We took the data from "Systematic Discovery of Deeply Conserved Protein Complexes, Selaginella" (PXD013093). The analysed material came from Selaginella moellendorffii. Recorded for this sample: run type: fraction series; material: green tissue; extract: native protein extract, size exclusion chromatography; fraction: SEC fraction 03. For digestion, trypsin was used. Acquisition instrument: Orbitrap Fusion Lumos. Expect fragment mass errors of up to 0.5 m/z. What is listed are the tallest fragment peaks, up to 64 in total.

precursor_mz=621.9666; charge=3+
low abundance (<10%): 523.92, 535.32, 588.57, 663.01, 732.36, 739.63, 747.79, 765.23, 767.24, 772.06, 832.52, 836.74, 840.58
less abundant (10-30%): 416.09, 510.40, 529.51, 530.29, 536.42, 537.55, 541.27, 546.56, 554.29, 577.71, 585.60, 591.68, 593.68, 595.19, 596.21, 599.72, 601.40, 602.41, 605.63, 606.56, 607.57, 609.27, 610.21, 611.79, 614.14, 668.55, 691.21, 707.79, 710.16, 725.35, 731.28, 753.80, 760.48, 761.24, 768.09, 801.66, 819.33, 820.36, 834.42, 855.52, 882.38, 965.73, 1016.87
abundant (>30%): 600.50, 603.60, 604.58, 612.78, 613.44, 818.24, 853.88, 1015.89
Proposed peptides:
1. TGADAIHPGYGFLSENSK: 90%
Mods: none | Formula: C82H122N22O28 | Precursor error: -1.0 ppm | Share of listed intensity explained: 13% | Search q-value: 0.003
Explained peaks:
416.09 b5
599.72 y11++
668.55 y12++
760.48 y14++
818.24 y15++
853.88 y16++